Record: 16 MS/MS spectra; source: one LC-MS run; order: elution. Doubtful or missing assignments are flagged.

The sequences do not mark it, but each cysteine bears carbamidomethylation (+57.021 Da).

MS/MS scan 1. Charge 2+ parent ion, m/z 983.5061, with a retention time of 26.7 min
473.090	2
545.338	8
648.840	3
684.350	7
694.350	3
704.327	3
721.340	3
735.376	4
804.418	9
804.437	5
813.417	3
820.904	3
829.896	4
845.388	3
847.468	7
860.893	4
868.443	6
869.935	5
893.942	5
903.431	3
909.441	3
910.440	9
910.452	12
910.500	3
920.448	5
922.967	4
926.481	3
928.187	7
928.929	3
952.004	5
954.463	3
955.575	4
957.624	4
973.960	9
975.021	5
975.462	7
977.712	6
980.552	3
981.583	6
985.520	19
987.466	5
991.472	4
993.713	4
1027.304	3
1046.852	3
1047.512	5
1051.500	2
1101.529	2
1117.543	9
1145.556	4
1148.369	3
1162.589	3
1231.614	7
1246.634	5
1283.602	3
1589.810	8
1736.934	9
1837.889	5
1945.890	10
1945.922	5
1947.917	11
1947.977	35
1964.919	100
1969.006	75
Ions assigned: 1736.934 -> y14 | 926.481 -> y15²⁺ +D | 987.466 -> b8 | 910.452 -> b15²⁺ | 704.327 -> b6-NH3
Best hit: NDISKYHEDVKVYEVK
Assignment confidence: probable

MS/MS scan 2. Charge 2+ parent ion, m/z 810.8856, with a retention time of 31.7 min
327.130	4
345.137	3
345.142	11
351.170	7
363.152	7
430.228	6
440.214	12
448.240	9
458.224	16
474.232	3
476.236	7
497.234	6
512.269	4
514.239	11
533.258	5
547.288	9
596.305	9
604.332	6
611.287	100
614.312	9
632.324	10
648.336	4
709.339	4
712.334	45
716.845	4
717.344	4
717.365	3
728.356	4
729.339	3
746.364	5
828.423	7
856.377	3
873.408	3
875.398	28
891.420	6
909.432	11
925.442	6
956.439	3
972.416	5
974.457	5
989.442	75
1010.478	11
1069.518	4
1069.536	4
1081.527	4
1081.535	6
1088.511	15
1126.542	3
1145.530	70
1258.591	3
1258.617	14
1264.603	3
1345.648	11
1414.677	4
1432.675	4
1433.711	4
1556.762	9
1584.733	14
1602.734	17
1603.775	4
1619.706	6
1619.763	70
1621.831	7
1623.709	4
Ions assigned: 351.170 -> y3 +M(+15.99)GK | 514.239 -> y4 +Y | 611.287 -> y5 +P | 712.334 -> y6 +T | 875.398 -> y7 +Y | 989.442 -> y8 +N | 1088.511 -> y9 +V | 1145.530 -> y10 +G | 1258.617 -> y11 +L | 1345.648 -> y12 +S | 1432.675 -> y13 +S | 716.845 -> y13²⁺ | 363.152 -> b4 | 476.236 -> b5 +L | 533.258 -> b6 +G | 632.324 -> b7 +V | 746.364 -> b8 +N | 909.432 -> b9 +Y | 1010.478 -> b10 +T | 547.288 -> y5-CH4SO | 648.336 -> y6-CH4SO | 925.442 -> y8-CH4SO | 972.416 -> y8-NH3 | 1081.535 -> y10-CH4SO | 1414.677 -> y13-H2O | 345.142 -> b4-H2O | 458.224 -> b5-H2O | 614.312 -> b7-H2O | 728.356 -> b8-H2O | 729.339 -> b8-NH3 | 891.420 -> b9-H2O | 448.240 -> a5 | 604.332 -> a7 | 717.344 -> y13²⁺+i
Best hit: TSSSLGVNYTPYM(+15.99)GK
Assignment confidence: secure

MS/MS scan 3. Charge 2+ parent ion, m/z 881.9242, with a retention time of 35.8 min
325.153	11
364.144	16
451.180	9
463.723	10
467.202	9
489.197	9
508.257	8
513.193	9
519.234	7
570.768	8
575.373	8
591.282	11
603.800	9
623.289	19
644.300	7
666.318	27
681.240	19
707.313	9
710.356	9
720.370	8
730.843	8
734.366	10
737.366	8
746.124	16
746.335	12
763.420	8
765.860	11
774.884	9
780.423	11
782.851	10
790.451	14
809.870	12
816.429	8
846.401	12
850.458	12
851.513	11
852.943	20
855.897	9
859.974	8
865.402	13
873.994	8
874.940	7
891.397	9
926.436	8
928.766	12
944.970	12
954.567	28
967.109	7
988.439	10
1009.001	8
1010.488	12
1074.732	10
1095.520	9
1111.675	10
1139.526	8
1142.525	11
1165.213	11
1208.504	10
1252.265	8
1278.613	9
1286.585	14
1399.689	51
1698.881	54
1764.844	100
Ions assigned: 666.318 -> y5 | 1010.488 -> y8 +SEK | 1139.526 -> y9 +E | 1286.585 -> y10 +F | 1399.689 -> y11 +L | 846.401 -> y13²⁺ +YE | 364.144 -> b3 +AYE
Best hit: AYELFESEKFQESR
Assignment confidence: probable

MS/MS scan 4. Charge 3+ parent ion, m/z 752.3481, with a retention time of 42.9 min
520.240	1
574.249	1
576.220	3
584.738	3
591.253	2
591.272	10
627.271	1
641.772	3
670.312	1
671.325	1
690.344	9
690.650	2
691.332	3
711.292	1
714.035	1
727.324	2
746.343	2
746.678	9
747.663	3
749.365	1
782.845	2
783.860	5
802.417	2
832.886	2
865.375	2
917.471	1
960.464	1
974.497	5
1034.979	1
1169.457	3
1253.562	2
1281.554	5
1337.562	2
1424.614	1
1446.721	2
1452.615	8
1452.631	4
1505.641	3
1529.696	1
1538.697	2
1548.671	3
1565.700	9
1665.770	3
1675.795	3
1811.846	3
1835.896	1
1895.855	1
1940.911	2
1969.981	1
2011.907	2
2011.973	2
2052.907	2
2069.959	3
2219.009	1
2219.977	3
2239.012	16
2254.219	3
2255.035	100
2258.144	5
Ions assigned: 520.240 -> y5 | 591.272 -> y6 +A | 690.344 -> y7 +V | 917.471 -> y9 +NL | 974.497 -> y10 +G | 1811.846 -> y17 | 1940.911 -> y18 +E | 2011.907 -> y19 +A | 1034.979 -> y20²⁺ +G | 865.375 -> b7 | 584.738 -> b10²⁺ +MGD | 1281.554 -> b11 +I | 1452.615 -> b13 +GN | 1565.700 -> b14 +L | 832.886 -> b15²⁺ +V | 574.249 -> y6-NH3 | 1548.671 -> b14-NH3 | 1253.562 -> a11 | 1424.614 -> a13 | 746.343 -> parent-H2O³⁺ | 746.678 -> parent-NH3³⁺ | 2255.035 -> parent
Best hit: WGAEHFHMGDIGNLVADNSGK
Assignment confidence: secure

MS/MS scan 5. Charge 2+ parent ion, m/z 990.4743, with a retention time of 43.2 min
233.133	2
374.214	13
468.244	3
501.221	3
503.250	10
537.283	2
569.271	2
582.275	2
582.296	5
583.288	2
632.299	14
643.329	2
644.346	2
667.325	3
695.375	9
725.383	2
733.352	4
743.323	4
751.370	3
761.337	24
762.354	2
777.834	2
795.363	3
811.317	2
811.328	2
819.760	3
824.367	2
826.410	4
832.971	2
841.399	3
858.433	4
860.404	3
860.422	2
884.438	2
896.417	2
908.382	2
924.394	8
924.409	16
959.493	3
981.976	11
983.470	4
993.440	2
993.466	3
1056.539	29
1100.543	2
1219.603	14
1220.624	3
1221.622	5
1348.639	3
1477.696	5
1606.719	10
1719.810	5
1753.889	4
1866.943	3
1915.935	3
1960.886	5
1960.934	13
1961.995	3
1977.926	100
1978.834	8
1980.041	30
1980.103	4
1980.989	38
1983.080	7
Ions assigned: 468.244 -> y4 | 582.296 -> y5 +N | 695.375 -> y6 +L | 858.433 -> y7 +Y | 959.493 -> y8 +T | 1056.539 -> y9 +P | 1219.603 -> y10 +Y | 1348.639 -> y11 +E | 1477.696 -> y12 +E | 1606.719 -> y13 +E | 1719.810 -> y14 +L | 860.404 -> y14²⁺ | 374.214 -> b3 +M(+15.99)LL | 503.250 -> b4 +E | 632.299 -> b5 +E | 761.337 -> b6 +E | 924.409 -> b7 +Y | 841.399 -> y7-NH3 | 795.363 -> y13-NH3²⁺ | 743.323 -> b6-H2O | 233.133 -> a2 | 501.221 -> LEEE internal
Best hit: M(+15.99)LLEEEYPTYLNASYK
Assignment confidence: secure

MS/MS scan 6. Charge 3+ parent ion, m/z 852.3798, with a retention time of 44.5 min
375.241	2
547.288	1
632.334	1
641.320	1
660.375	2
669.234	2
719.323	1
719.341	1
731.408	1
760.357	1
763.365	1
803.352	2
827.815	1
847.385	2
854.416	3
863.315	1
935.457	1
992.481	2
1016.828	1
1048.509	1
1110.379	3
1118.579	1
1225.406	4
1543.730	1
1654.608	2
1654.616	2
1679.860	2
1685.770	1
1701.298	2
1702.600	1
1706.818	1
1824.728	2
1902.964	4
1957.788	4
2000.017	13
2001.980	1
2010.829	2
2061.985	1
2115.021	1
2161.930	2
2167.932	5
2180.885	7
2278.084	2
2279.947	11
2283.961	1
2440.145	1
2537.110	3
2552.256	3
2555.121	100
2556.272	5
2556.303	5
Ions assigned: 669.234 -> y5 | 863.315 -> y7 +GH | 1110.379 -> y9 +SC | 1225.406 -> y10 +D | 1654.608 -> y14 | 827.815 -> y14²⁺ | 1824.728 -> y16 +AV | 2180.885 -> y20 | 2279.947 -> y21 +V | 803.352 -> y22³⁺ +K | 375.241 -> b3 +FKV | 547.288 -> b5 +GD | 660.375 -> b6 +L | 731.408 -> b7 +A | 1118.579 -> b11 | 2161.930 -> b20 | 2555.121 -> parent
Best hit: FKVGDLAAVGCLVDSCGHCDSCK
Assignment confidence: secure

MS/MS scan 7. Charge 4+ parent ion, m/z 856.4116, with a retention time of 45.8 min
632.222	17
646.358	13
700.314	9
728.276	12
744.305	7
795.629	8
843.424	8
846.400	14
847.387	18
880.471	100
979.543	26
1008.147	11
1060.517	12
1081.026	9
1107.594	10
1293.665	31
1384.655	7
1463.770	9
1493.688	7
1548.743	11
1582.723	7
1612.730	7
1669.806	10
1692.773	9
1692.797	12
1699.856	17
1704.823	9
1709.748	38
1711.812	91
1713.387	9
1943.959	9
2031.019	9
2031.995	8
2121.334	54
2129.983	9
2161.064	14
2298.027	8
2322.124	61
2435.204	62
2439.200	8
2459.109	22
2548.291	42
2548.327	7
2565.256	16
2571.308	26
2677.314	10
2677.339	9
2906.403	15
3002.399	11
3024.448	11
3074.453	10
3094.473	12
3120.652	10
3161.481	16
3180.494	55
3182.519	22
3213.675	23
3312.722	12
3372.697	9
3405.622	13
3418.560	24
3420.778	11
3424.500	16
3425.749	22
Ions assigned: 646.358 -> y5 | 880.471 -> y7 +PH | 979.543 -> y8 +V | 1107.594 -> y10 +GA | 1293.665 -> y12 +GE | 1463.770 -> y14 +GL | 1943.959 -> y18 | 2031.019 -> y19 +S | 2322.124 -> y21 +YQ | 2435.204 -> y22 +I | 2548.291 -> y23 +I | 2677.314 -> y24 +E | 2906.403 -> y26 +DN | 1060.517 -> y29³⁺ +SAD | 795.629 -> y29⁴⁺ | 2129.983 -> b20 | 3074.453 -> y28-H2O | 3161.481 -> y29-H2O | 2298.027 -> b22-H2O | 1711.812 -> parent²⁺
Best hit: SGVSADDNEIIYQSHDVEGLGEGAVPHWELAK
Assignment confidence: probable

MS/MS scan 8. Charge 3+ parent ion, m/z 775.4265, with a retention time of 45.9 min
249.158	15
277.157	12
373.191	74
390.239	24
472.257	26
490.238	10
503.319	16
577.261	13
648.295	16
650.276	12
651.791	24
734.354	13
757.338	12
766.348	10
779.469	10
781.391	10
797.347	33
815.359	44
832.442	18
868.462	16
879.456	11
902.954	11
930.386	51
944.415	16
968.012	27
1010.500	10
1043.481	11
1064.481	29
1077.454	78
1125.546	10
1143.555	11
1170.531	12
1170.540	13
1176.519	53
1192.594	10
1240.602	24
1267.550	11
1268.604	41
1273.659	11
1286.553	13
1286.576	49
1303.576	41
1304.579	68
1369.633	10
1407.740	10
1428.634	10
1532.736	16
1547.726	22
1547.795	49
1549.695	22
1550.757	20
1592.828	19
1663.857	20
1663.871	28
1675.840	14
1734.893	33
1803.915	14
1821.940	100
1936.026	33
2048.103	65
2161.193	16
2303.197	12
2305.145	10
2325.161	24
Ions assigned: 779.469 -> y6 | 1407.740 -> y12 | 1592.828 -> y14 +NA | 1663.871 -> y15 +A | 832.442 -> y15²⁺ | 1734.893 -> y16 +A | 968.012 -> y18²⁺ +IS | 2048.103 -> y19 +I | 2161.193 -> y20 +L | 277.157 -> b2 +YL | 390.239 -> b3 +I | 503.319 -> b4 +I | 1821.940 -> b17 | 902.954 -> y17-NH3²⁺ | 1803.915 -> b17-H2O | 249.158 -> a2
Best hit: YLIISAANATNGNELYIKDLK
Assignment confidence: secure

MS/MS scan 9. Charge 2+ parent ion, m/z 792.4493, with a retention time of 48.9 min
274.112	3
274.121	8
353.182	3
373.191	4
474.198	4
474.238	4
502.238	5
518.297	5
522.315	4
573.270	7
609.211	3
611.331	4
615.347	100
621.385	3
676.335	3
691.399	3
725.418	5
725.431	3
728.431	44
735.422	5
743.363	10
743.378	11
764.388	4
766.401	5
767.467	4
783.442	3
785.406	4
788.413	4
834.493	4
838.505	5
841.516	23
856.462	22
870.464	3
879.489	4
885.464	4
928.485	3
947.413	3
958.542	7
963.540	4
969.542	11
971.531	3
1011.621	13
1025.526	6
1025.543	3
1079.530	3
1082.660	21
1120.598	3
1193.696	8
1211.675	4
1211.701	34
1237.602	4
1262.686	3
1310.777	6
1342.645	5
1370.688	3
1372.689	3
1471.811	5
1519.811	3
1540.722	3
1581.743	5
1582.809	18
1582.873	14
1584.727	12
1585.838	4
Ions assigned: 743.378 -> y6 | 856.462 -> y7 +I | 969.542 -> y8 +I | 615.347 -> b5 | 728.431 -> b6 +I | 841.516 -> b7 +I | 783.442 -> parent-H2O²⁺
Best hit: EFIPKIIHSESKR
Assignment confidence: probable

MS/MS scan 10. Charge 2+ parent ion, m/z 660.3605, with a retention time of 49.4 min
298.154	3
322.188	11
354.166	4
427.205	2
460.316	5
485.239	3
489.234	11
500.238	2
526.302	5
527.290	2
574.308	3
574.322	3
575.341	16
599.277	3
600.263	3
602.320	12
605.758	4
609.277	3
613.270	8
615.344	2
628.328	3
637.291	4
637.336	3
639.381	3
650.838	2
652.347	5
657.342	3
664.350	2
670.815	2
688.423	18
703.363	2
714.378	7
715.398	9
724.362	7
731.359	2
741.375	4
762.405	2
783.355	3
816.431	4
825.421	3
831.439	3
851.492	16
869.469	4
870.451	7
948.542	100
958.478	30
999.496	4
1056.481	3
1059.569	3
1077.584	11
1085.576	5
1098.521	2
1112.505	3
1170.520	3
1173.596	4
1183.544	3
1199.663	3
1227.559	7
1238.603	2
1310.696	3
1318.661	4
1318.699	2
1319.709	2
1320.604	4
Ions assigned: 460.316 -> y4 | 575.341 -> y5 +D | 688.423 -> y6 +L | 851.492 -> y7 +Y | 948.542 -> y8 +P | 1077.584 -> y9 +E | 1173.596 -> b10 | 1059.569 -> y9-H2O | 354.166 -> b3-H2O | 1319.709 -> parent | 489.234 -> PYLD internal | 602.320 -> PYLDL internal | 715.398 -> PYLDLI internal
Best hit: ELEPYLDLISK
Assignment confidence: secure

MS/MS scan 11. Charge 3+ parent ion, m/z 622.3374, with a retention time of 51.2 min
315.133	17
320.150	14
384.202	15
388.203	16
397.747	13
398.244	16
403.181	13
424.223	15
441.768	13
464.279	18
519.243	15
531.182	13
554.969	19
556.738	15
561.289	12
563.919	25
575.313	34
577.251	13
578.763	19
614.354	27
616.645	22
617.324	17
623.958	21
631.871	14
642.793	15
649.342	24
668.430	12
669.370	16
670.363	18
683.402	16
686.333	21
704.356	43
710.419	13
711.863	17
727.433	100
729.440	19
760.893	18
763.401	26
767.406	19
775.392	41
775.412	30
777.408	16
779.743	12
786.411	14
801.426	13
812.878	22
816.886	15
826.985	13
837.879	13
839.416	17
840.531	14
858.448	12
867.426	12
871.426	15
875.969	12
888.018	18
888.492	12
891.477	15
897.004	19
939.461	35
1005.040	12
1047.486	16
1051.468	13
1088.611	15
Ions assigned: 575.313 -> y6 | 704.356 -> y7 +E | 775.392 -> y8 +A | 388.203 -> y8²⁺ | 614.354 -> b6 | 727.433 -> b7 +I | 464.279 -> b9²⁺ +LS | 617.324 -> y12-H2O²⁺
Best hit: TKGVDIILSYAENIGSGK
Assignment confidence: probable

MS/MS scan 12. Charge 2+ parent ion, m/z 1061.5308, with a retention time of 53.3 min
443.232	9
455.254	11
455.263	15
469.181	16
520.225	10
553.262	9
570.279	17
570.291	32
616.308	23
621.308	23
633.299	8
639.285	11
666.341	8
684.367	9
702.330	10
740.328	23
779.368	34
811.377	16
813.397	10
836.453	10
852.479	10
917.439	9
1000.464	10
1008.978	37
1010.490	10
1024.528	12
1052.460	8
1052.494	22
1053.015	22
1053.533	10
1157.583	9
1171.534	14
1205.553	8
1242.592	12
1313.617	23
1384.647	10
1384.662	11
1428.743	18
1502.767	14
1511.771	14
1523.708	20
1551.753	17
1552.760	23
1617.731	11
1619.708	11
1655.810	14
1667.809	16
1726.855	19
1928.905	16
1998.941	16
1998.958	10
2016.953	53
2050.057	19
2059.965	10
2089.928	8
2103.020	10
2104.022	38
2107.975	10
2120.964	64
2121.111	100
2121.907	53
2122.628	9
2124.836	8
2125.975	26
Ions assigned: 616.308 -> y6 | 779.368 -> y7 +Y | 1552.760 -> y14 | 1667.809 -> y15 +D | 455.263 -> b5 | 570.291 -> b6 +D | 1157.583 -> b11 | 553.262 -> b6-NH3 | 1053.015 -> parent-NH3²⁺
Best hit: LGNAVDPFETLSVYGPDATR
Assignment confidence: probable

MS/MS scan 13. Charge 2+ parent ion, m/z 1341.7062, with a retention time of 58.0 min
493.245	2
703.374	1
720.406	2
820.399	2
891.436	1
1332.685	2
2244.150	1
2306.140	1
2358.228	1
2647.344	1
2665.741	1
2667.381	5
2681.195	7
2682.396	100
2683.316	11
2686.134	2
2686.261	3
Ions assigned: 820.399 -> y7 | 891.436 -> y8 +A | 2244.150 -> y21 | 2358.228 -> y22 +N | 720.406 -> b7 | 493.245 -> b5-NH3 | 703.374 -> b7-NH3 | 1332.685 -> parent-H2O²⁺ | 2682.396 -> parent
Best hit: QPVNAPLPVDSQVAIVYAGTENLMR
Assignment confidence: uncertain

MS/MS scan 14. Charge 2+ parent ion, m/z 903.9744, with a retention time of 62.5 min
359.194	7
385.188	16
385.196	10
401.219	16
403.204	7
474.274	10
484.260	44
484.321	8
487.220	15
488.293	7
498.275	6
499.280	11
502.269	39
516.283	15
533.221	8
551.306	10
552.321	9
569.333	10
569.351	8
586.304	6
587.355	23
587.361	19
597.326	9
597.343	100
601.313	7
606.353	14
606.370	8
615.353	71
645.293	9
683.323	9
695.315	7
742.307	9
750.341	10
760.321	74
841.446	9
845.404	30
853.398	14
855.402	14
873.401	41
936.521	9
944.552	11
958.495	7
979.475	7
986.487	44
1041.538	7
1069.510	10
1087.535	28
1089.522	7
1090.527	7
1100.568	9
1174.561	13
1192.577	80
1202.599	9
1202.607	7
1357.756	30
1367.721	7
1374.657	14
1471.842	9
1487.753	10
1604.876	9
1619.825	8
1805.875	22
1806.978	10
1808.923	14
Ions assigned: 853.398 -> y8 | 1192.577 -> y11 +PEI | 401.219 -> b4 | 502.269 -> b5 +T | 615.353 -> b6 +I | 841.446 -> b8 +PE | 1202.607 -> b11 +IM(+15.99)T | 1374.657 -> b13 +GD | 1487.753 -> b14 +I | 1174.561 -> y11-H2O | 484.260 -> b5-H2O | 597.343 -> b6-H2O | 936.521 -> b9-H2O | 474.274 -> a5 | 587.361 -> a6 | 403.204 -> MGIT internal | 487.220 -> PEIM(+15.99) internal | 645.293 -> PEIM(+15.99)TG internal
Best hit: VMGITIPEIM(+15.99)TGDILTS
Assignment confidence: secure

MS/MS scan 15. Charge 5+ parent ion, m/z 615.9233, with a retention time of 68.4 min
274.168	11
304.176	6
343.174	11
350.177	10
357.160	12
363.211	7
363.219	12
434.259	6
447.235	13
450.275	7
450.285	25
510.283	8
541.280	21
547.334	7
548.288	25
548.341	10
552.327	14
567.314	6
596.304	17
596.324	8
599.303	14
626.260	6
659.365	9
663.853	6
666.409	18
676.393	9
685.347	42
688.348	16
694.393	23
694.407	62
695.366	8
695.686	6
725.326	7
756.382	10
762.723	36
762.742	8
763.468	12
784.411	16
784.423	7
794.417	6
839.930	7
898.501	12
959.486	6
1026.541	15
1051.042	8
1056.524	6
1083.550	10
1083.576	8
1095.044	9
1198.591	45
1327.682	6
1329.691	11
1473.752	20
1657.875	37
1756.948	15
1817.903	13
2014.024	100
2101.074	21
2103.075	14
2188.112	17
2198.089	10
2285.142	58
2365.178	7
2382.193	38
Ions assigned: 548.288 -> y4 | 685.347 -> y5 +H | 343.174 -> y5²⁺ | 784.411 -> y6 +V | 1026.541 -> y8 +EL | 1083.550 -> y9 +G | 1198.591 -> y10 +D | 663.853 -> y11²⁺ +K | 1473.752 -> y12 +F | 1657.875 -> y14 +AL | 1756.948 -> y15 +V | 2014.024 -> y17 +PC | 2101.074 -> y18 +S | 1051.042 -> y18²⁺ | 2188.112 -> y19 +S | 2285.142 -> y20 +P | 2382.193 -> y21 +P | 450.285 -> b4 | 547.334 -> b5 +P | 274.168 -> b5²⁺ | 694.407 -> b6 +F | 2365.178 -> y21-NH3 | 676.393 -> b6-H2O | 666.409 -> a6 | 357.160 -> PCV internal | 541.280 -> PCVAL internal | 626.260 -> PPSSPC internal | 688.348 -> PCVALF internal
Best hit: KHLAPFPPSSPCVALFKDGELVHMLER
Assignment confidence: secure

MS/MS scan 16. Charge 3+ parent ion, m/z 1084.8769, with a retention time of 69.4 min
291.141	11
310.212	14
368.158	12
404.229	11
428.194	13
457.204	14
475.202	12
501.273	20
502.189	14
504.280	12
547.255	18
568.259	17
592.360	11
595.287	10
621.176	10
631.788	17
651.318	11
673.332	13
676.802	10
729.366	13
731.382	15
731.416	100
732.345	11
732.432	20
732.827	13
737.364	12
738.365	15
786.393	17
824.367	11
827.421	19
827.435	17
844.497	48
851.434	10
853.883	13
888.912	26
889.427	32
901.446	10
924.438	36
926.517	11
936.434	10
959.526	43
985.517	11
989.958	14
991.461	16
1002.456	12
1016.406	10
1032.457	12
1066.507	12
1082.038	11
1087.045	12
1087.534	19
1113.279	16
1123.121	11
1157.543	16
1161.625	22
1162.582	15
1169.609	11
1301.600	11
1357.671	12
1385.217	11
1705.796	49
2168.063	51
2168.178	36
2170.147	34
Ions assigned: 731.416 -> y6 | 844.497 -> y7 +L | 959.526 -> y8 +D | 1161.625 -> y10 +AM | 547.255 -> b5 | 1705.796 -> b16 | 291.141 -> a3
Best hit: GNFLDPMCGSGTLLIEAAMIAMDLPAQIFR
Assignment confidence: uncertain

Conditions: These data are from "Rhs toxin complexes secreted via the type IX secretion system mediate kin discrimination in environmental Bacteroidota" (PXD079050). The sample under study is from Chryseobacterium nematophagum. Experimental condition: material: culture supernatant (secreted proteins); time: overnight culture; extract: TCA precipitation. Proteins were proteolysed with trypsin. Instrument for these spectra: timsTOF HT.